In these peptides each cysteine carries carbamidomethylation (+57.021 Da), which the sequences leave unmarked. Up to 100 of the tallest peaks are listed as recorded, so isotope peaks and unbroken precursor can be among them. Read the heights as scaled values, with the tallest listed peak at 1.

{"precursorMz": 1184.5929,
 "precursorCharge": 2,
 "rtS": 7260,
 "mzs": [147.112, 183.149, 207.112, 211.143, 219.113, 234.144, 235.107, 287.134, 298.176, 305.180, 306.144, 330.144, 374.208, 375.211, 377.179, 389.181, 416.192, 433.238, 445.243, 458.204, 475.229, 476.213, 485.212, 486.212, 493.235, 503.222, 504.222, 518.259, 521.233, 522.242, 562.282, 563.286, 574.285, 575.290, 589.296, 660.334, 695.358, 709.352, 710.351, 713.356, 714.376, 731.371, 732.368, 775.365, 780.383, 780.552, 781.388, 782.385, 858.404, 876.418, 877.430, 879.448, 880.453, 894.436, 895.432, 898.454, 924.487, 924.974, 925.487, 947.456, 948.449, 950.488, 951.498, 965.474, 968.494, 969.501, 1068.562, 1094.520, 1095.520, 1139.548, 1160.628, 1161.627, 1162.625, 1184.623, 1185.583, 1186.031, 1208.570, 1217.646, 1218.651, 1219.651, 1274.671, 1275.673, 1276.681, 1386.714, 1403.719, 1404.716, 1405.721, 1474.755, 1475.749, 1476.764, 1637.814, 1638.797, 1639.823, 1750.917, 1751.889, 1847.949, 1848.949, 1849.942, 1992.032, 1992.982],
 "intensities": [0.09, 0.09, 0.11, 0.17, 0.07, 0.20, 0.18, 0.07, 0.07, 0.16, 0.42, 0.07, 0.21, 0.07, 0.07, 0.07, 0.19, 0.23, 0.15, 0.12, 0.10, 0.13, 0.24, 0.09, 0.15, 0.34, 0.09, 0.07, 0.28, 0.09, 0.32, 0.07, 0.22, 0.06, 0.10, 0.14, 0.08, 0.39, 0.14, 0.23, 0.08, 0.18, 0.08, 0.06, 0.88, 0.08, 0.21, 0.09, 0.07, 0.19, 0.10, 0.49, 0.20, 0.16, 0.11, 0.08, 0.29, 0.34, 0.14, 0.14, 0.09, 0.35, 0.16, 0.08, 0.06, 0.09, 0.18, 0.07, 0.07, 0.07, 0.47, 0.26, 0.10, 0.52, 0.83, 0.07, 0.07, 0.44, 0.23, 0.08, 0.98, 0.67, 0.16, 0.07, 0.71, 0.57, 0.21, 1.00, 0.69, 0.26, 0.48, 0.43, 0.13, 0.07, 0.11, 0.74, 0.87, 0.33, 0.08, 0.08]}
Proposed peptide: SFAAGSPLYAEGGPLAVAFEQASK
Reliability: 99%
Modifications: none | Calculated monoisotopic mass: 2367.1747 Da | Error: -1.4 ppm | Neutral mass: 2367.171 Da | Stretches of unproven order: S1-F2, G5-S6, P14-L15
Ion assignments:
y1	147.112
int(PL-CO)	183.149
a2	207.112
int(PL)	211.143
int(FA)	219.113
y2	234.144
b2	235.107
int(QAS)	287.134
int(SPL)	298.176
y3	305.180
b3	306.144
int(PLY)	374.208
int(PLY) isotope	375.211
b4	377.179
b5-H2O	416.192
y4	433.238
int(PLYA)	445.243
int(AFEQ)	476.213
b6-H2O	503.222
b6-H2O isotope	504.222
b6	521.233
b6 isotope	522.242
y5	562.282
y5 isotope	563.286
int(PLYAE)	574.285
int(PLYAE) isotope	575.290
y6	709.352
y6 isotope	710.351
b8-H2O	713.356
b8	731.371
b8 isotope	732.368
y7	780.383
y7 isotope	781.388
y7 2nd isotope	782.385
b9-H2O	876.418
y8	879.448
y8 isotope	880.453
b9	894.436
b9 isotope	895.432
y18++	924.487
b10-H2O	947.456
y9	950.488
y9 isotope	951.498
b10	965.474
b11	1094.520
b11 isotope	1095.520
y11	1160.628
y11 isotope	1161.627
y11 2nd isotope	1162.625
b13	1208.570
y12	1217.646
y12 isotope	1218.651
y12 2nd isotope	1219.651
y13	1274.671
y13 isotope	1275.673
y13 2nd isotope	1276.681
y14-NH3	1386.714
y14	1403.719
y14 isotope	1404.716
y14 2nd isotope	1405.721
y15	1474.755
y15 isotope	1475.749
y15 2nd isotope	1476.764
y16	1637.814
y17	1750.917
y18	1847.949
y18 isotope	1848.949
y18 2nd isotope	1849.942
y20	1992.032

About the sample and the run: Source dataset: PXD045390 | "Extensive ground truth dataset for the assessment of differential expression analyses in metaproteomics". The proteins had been digested by trypsin. How were the spectra acquired? On Orbitrap Exploris 480, using HCD.